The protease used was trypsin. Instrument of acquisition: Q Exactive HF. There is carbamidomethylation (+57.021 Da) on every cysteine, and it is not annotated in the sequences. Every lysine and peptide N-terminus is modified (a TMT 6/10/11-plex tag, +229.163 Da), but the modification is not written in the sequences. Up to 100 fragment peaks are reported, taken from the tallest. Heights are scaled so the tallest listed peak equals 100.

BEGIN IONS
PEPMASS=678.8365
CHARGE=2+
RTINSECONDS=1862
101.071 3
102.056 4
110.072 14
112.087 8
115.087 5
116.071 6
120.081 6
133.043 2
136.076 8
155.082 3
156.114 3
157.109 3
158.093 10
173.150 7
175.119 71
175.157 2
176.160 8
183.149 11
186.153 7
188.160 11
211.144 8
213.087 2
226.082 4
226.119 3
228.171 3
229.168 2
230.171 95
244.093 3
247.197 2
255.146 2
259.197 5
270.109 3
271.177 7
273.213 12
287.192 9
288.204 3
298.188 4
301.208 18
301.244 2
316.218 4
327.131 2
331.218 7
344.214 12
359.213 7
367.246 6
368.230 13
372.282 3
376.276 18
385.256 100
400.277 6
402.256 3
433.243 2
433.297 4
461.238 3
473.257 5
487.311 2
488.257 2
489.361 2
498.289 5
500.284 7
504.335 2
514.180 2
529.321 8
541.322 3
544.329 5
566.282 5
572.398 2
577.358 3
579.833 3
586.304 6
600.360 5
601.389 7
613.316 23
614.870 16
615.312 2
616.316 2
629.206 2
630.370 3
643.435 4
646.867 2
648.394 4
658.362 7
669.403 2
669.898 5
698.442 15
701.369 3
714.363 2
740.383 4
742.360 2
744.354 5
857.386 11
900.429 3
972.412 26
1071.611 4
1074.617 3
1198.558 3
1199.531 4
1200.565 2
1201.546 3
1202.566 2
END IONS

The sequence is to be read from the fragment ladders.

The neutral mass calculated from the precursor m/z 678.8365 and charge 2+ is 1355.658 Da.

Starting from water plus a proton (19.018), the y series reads from the C-terminus:
y1 175.119: +156.101 = R
y2 288.204: +113.085 = L/I
y3 385.256: +97.052 = P
y4 500.284: +115.028 = D
y5 615.312: +115.028 = D
y6 744.354: +129.042 = E
Interval from the last y ion to the full peptide (MH+): 612.31 = a stretch that the mass alone does not identify

Stepping through the b ions from the N-terminus, beginning from a proton (1.007):
b1 287.192: +286.185 = G with the terminal +229.16
b2 344.214: +57.022 = G
b4 498.289: +154.075 = a gap, perhaps G + P
b5 613.316: +115.027 = D
b6 742.360: +129.044 = E
b7 857.386: +115.026 = D
b8 972.412: +115.026 = D
The gap from the last b ion to the whole peptide (MH+, less water) is 366.24, which corresponds to a stretch that the mass alone does not identify

That gives GG<154.075>DEDDPLR; these steps do not settle the rest. I and L are not distinguished.

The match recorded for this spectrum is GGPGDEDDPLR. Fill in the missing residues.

The gap of 154.075 is PG, calculated 154.074.
The whole peptide comes to 1355.652 Da, against 1355.658 measured.

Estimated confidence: near certain
What each peak is: 385.256 [y3], 230.171 [whole tag], 175.119 [y1], 972.412 [b8], 613.316 [b5], 368.230 [y3-NH3], 344.214 [b2], 857.386 [b7], 158.093 [y1-NH3], 287.192 [b1], 112.087 [Imm-R-NH3], 500.284 [y4], 271.177 [y2-NH3], 367.246 [y3-H2O], 744.354 [y6], 259.197 [a1], 498.289 [b4], 316.218 [a2], 102.056 [Imm-E], 270.109 [internal PGD], 288.204 [y2], 157.109 [y1-H2O], 742.360 [b6], 629.206 [internal PGDEDD], 514.180 [internal PGDED], 714.363 [a6], 615.312 [y5], 327.131 [internal GPGD]